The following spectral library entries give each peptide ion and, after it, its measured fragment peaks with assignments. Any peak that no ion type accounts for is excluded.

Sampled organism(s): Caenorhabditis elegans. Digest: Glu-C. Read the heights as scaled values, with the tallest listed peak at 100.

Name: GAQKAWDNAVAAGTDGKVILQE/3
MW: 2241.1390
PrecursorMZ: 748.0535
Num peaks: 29
463.221 3 b9-NH3++
592.802 6 y12-NH3++
642.334 13 b6
757.365 8 b7
786.480 11 y7
862.428 4 b18-NH3++
884.457 2 y8-NH3
901.504 10 y8
918.975 3 b19-NH3++
925.414 2 b9-NH3
927.481 3 b19++
942.445 74 b9
975.509 2 b20-NH3++
1002.550 11 y9
1023.482 3 b10-H2O
1041.517 65 b10
1059.566 33 y10
1084.538 11 y21-NH3++
1112.558 87 b11
1130.606 14 y11
1166.548 10 b12-NH3
1183.626 44 y12-H2O
1201.634 34 y12
1240.600 15 b13
1740.860 40 b18
1836.942 5 b19-NH3
1853.961 73 b19
1967.039 100 b20
2095.099 13 b21
Estimated confidence: 99%

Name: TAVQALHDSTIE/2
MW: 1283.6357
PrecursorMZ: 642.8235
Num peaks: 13
453.726 7 b9-NH3++
512.750 41 b10++
556.774 8 y10++
560.287 8 b11-H2O++
701.318 23 y6
814.382 8 y7
885.433 32 y8
923.462 3 b9
995.463 7 y9-H2O
1006.496 100 b10-H2O
1013.500 18 y9
1024.510 81 b10
1137.595 22 b11
Estimated confidence: 99%

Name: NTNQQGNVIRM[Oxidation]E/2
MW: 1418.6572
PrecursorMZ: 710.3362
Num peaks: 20
564.276 5 y4
569.231 1 b5-NH3
586.253 2 b5
643.280 1 b6
663.352 2 y5
701.329 4 precursor-H2O++
777.393 1 y6
834.419 10 y7
839.375 1 b8-NH3
856.393 4 b8
952.450 1 b9-NH3
962.474 4 y8
969.472 3 b9
1090.534 4 y9
1125.579 2 b10
1204.566 7 y10
1255.570 1 b11-NH3
1272.616 3 b11
1305.613 4 y11
1419.662 100 precursor
Estimated confidence: 99%